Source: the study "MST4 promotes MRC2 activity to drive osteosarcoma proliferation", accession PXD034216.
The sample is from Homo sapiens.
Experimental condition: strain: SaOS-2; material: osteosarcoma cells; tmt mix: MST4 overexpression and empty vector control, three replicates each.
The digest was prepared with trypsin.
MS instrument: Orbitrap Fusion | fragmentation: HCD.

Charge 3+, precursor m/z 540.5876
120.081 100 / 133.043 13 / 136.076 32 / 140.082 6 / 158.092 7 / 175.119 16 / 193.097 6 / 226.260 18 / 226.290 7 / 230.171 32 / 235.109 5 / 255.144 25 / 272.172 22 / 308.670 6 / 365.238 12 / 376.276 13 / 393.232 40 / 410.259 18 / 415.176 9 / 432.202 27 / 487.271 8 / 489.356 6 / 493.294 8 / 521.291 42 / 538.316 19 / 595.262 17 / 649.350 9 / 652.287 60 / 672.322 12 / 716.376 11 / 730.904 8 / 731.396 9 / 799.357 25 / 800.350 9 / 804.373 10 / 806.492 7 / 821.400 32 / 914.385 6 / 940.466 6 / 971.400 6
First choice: [TMT6plex]-YQQGDFGYC[Carbamidomethyl]PR
Confidence: very strong
Modified residues: a TMT 6/10/11-plex tag on the N-terminus and carbamidomethylation on C9
Matched intensity: 76%
Cleavages seen: 10 of 10
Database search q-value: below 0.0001
Source protein: Casein kinase II subunit beta (CSNK2B, P67870)
Measured neutral mass: 1618.741 Da
Annotation: 120.081 [F immonium], 133.043 [C(cam) immonium], 136.076 [Y immonium], 158.092 [y1-17], 175.119 [y1], 230.171 [intact tag], 255.144 [y2-17], 272.172 [y2], 365.238 [a1], 393.232 [b1], 415.176 [y3-17], 432.202 [y3], 493.294 [a2], 521.291 [b2], 595.262 [y4], 649.350 [b3], 652.287 [y5], 799.357 [y6], 804.373 [b5-17], 821.400 [b5], 914.385 [y7], 971.400 [y8]